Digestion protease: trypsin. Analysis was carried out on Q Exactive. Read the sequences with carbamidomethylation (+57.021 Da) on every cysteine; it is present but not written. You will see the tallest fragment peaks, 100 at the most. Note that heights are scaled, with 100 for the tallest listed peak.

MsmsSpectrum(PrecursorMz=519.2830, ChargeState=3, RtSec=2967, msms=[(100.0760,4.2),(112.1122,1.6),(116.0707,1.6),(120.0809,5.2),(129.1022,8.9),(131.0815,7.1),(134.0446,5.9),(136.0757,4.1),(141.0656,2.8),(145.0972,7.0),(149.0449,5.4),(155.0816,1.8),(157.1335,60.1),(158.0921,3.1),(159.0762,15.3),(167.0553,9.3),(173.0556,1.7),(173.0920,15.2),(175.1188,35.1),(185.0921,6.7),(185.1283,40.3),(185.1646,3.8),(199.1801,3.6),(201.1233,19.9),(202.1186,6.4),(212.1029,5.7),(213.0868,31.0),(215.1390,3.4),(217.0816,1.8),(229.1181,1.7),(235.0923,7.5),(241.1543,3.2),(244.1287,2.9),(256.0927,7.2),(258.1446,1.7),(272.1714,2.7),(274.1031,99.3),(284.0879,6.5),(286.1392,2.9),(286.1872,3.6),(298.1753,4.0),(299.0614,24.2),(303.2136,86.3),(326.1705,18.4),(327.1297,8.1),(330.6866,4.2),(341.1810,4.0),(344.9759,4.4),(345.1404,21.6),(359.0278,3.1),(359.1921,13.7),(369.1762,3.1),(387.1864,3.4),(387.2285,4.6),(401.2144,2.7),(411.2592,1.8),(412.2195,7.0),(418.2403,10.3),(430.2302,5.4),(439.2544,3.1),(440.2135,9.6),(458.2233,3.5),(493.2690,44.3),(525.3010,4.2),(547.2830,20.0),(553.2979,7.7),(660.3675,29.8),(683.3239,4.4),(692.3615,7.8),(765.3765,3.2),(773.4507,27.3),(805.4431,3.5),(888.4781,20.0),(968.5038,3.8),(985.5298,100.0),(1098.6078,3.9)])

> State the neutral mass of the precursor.
The expression (m/z − 1.00728) × 3 evaluates to 1554.827 Da.

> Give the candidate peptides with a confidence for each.
IATGDIPDILEDKR (99%)

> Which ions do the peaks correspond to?
  131.08 TG-CO internal
  141.07 TG-H2O internal
  145.10 AT-CO internal
  155.08 AT-H2O internal
  157.13 a2
  158.09 y1-NH3
  159.08 TG internal
  173.06 GD internal
  173.09 AT internal
  175.12 y1
  185.09 PD-CO internal
  185.13 b2
  201.12 DI-CO internal
  213.09 PD internal
  229.12 DI internal
  244.13 DK internal
  256.09 TGD-H2O internal
  274.10 TGD internal
  286.14 GDI internal
  286.19 y2-NH3
  303.21 y2
  326.17 DIP internal
  330.69 y5^2
  345.14 ATGD internal
  387.19 TGDI internal
  387.23 y6^2
  401.21 y3-NH3
  418.24 y3
  430.23 a5
  439.25 IPDI internal
  440.21 b5-H2O
  458.22 b5
  493.27 y8^2
  547.28 y4
  553.30 b6-H2O
  660.37 y5
  683.32 PDILED internal
  765.38 b8-H2O
  773.45 y6
  888.48 y7
  968.50 y8-NH3
  985.53 y8
  1098.61 y9

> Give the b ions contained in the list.
b2 and b5.

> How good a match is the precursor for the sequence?
By calculation the m/z is 519.2824, which means an error of +1.2 ppm.

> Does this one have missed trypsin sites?
The sequence shows 1: after K13.

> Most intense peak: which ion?
m/z 985.5298 corresponds to y8, i.e. the last 8 residues (PDILEDKR), charge 1+.